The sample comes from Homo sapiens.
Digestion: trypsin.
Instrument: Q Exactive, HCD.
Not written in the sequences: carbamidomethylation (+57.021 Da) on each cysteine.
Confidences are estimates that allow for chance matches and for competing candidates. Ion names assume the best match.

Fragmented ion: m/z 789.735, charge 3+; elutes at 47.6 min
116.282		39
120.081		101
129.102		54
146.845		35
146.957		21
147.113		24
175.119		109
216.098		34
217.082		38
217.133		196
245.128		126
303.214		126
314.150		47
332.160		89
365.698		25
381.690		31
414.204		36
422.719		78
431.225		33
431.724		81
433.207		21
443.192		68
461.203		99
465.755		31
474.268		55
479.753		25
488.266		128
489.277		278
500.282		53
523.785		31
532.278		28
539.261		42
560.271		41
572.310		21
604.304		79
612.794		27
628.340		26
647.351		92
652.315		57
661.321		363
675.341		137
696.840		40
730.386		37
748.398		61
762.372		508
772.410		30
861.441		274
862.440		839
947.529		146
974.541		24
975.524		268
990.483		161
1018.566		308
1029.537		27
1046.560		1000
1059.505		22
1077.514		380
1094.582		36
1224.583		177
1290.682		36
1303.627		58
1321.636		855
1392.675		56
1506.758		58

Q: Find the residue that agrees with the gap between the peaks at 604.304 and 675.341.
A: The residue mass of alanine (A) is 71.037, which matches the gap of 71.037.

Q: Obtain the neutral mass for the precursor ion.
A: 2366.183 Da, which is the difference m/z − 1.00728 multiplied by 3.

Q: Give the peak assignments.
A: 120.081 is F immonium | 175.119 is y1 | 216.098 is int TN | 217.082 is int SE | 217.133 is int PF-CO | 245.128 is int PF | 303.214 is y2 | 314.150 is int PFS-H2O | 332.160 is int PFS | 365.698 is b6-H2O^2 | 381.690 is y7^2 | 422.719 is b7-H2O^2 | 431.225 is y8^2 | 431.724 is b7^2 | 461.203 is int PFSE | 479.753 is b8-NH3^2 | 488.266 is b8^2 | 489.277 is y4 | 500.282 is b4 | 523.785 is b9^2 | 539.261 is y10^2 | 560.271 is int PFSEV | 572.310 is b10^2 | 604.304 is y5 | 612.794 is y11^2 | 647.351 is b5 | 652.315 is y12-H2O^2 | 661.321 is y12^2 | 675.341 is y6 | 696.840 is y13^2 | 730.386 is b6-H2O | 748.398 is b6 | 762.372 is y7 | 861.441 is y8 | 862.440 is b7 | 947.529 is a8 | 975.524 is b8 | 990.483 is y9 | 1018.566 is a9 | 1029.537 is b9-NH3 | 1046.560 is b9 | 1059.505 is y10-H2O | 1077.514 is y10 | 1224.583 is y11 | 1290.682 is b11 | 1303.627 is y12-H2O | 1321.636 is y12 | 1392.675 is y13 | 1506.758 is b13

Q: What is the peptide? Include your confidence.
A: {"TREIFTNLAPFSEVSADGEKR": 0.99}

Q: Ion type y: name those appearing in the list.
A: y1, y2, y4, y5, y6, y7, y8, y9, y10, y11, y12 and y13.

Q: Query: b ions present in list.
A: b4, b5, b6, b7, b8, b9, b10, b11 and b13.